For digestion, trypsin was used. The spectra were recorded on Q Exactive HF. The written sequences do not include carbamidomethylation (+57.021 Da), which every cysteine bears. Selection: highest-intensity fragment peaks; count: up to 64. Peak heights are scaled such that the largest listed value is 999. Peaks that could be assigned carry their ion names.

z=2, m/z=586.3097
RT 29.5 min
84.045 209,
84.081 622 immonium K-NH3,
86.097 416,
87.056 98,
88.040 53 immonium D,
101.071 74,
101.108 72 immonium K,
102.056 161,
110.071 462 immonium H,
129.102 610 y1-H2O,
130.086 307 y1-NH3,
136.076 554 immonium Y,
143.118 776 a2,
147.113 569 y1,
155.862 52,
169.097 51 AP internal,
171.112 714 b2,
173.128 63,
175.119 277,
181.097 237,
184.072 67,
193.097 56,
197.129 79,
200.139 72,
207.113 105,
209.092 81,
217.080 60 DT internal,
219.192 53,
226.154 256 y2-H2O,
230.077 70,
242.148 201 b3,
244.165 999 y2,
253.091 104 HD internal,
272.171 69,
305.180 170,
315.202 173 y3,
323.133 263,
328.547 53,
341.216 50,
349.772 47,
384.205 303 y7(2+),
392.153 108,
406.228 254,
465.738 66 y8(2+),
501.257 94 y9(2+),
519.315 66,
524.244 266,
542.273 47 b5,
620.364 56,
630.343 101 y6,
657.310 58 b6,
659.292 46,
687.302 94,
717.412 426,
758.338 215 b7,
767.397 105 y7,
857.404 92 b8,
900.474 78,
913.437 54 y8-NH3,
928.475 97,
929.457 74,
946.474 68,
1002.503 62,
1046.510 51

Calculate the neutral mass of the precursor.
Subtract 1.00728 from the m/z and multiply the result by 2: 1170.605 Da.

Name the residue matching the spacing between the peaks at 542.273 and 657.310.
For a gap of 115.037, the match is aspartate (D), with residue mass 115.027.

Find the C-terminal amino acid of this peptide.
Lysine, symbol K.

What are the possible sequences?
AVAYHDTVAPK
Assignment confidence: 0.99
Alternative assignments: none close

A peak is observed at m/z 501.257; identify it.
m/z 501.257 = y9(2+); the last 9 residues (AYHDTVAPK), charge 2+.